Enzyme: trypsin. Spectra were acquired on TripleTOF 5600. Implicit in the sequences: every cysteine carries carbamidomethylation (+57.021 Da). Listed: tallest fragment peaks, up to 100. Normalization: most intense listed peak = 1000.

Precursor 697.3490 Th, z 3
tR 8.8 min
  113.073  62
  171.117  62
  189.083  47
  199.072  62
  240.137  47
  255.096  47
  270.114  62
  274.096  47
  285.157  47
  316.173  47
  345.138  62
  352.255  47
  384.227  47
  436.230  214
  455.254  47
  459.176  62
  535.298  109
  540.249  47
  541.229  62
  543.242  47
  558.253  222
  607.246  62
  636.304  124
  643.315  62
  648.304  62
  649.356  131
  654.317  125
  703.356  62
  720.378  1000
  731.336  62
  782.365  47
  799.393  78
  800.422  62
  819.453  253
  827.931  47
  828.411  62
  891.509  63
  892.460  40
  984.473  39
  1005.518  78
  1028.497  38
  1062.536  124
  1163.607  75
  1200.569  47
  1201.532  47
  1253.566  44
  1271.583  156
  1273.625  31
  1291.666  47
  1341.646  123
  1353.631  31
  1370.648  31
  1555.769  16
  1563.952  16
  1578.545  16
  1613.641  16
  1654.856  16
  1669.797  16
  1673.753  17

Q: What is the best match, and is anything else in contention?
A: DTAGNVLQQTGDAVANVFNR (prob. 99%)

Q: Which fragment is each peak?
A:
199.072 → b2-H2O
270.114 → b3-H2O
285.157 → int VAN
345.138 → b4
384.227 → int GNVL
436.230 → y3
459.176 → b5
535.298 → y4
540.249 → b6-H2O
541.229 → b6-NH3
558.253 → b6
654.317 → b7-NH3
703.356 → y6-NH3
720.378 → y6
782.365 → b8-NH3
799.393 → b8
819.453 → y7
1005.518 → y9
1028.497 → b10
1062.536 → y10
1200.569 → b12
1253.566 → b13-H2O
1271.583 → b13
1273.625 → y12-H2O
1353.631 → b14-NH3
1370.648 → b14